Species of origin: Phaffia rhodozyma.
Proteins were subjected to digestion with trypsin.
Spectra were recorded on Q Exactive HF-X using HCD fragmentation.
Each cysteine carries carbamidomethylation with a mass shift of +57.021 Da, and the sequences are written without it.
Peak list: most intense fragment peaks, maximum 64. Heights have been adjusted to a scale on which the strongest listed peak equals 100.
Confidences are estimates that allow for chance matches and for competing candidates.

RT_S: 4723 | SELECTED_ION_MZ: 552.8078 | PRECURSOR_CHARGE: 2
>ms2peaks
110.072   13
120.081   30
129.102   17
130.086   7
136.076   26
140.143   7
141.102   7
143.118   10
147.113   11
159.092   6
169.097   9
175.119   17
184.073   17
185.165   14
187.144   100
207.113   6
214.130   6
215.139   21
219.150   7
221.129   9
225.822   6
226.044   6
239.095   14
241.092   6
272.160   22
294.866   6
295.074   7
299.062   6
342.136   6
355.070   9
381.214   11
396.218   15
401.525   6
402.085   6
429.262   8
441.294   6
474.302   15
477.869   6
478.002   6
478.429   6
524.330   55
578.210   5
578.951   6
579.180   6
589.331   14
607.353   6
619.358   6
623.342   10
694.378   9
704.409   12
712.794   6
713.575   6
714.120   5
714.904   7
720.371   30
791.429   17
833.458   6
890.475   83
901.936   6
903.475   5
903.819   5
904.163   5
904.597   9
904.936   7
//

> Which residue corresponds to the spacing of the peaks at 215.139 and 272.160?
The two peaks differ by 57.021; this matches glycine (G), residue mass 57.021.

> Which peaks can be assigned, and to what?
y1 +R at 175.12; y4 +VTV at 474.30; y5 +D at 589.33; y6 +M at 720.37; y7 +L at 833.46; y8 +G at 890.48; b2 +TL at 215.14; b3 +G at 272.16; a2 at 187.14

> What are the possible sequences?
TLGLMDVTVR (99%)

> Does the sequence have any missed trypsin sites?
Zero.